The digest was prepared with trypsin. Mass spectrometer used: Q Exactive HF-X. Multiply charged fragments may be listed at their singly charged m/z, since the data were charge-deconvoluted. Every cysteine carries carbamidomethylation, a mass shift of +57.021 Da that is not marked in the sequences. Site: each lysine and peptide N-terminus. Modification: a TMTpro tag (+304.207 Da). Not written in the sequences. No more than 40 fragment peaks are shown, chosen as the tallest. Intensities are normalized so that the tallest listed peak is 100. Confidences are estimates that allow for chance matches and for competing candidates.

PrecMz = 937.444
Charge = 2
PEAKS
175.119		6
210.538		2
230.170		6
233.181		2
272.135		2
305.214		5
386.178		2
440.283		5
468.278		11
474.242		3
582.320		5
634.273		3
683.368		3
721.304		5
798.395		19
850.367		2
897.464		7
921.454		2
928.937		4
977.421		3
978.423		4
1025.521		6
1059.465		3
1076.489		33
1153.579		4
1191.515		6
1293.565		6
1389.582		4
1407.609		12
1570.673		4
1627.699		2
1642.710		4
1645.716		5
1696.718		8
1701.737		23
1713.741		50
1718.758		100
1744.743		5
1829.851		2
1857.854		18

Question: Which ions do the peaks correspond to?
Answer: 175.119 y1, 474.242 y4, 634.273 y5, 721.304 y6, 977.421 y8, 1076.489 y9, 1191.515 y10, 468.278 b1, 582.320 b2, 683.368 b3, 798.395 b4, 897.464 b5, 1025.521 b6, 1153.579 b7, 272.135 y2-17, 386.178 y3-17, 1059.465 y9-17, 1389.582 y12-17, 440.283 a1, 928.937 p-17^2, 305.214 intact tag

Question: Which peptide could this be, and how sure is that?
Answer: YNTDVQQSCANNR
Probability correct: 99%

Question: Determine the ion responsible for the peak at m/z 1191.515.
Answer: Ion y10 is the peak at m/z 1191.515: the last 10 residues (DVQQSCANNR), charge 1+.